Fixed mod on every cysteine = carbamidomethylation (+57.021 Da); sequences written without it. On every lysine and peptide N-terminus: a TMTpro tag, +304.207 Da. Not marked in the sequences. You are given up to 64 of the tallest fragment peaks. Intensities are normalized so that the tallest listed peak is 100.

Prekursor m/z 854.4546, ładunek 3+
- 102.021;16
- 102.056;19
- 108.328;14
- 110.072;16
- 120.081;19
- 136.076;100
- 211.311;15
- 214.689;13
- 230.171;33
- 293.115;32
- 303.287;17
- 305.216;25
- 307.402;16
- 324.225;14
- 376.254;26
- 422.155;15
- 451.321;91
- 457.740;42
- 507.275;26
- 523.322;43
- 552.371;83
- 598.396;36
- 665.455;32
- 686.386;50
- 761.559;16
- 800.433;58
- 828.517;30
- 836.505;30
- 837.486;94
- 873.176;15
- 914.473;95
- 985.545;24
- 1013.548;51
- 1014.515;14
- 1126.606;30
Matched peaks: 451.32 is y1+ +K, 552.37 is y2+ +T, 665.46 is y3+ +I, 828.52 is y4+ +Y, 376.25 is b1+ +A, 523.32 is b2+ +F, 686.39 is b3+ +Y, 800.43 is b4+ +N, 914.47 is b5+ +N, 1013.55 is b6+ +V, 324.23 is y3-H2O++, 985.55 is a6+, 293.12 is int EY, 422.16 is int EYE, 102.06 is E immonium, 120.08 is F immonium, 136.08 is Y immonium, 305.22 is tag ion
Potential peptides:
* AFYNNVLGEYEEYITK, probability 0.99
Modified residues: only the fixed ones
Chemical formula: C107[13C]14H179N21[15N]4O35
Mass error: +2.9 ppm
Explained intensity: 65%
From protein: Ornithine aminotransferase, mitochondrial (Oat, P29758)
Location: 114-129
Neutral mass: 2560.342 Da

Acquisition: The sample analysed here came from Mus musculus. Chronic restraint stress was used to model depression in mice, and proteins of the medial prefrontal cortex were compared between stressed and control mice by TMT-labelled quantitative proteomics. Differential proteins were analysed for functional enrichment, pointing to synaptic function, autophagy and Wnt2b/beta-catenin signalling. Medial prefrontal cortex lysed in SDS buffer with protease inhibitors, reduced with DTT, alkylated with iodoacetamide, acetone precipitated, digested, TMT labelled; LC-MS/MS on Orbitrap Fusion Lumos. Conditions of this sample: material: medial prefrontal cortex. Digest: trypsin. Instrument | Orbitrap Fusion Lumos.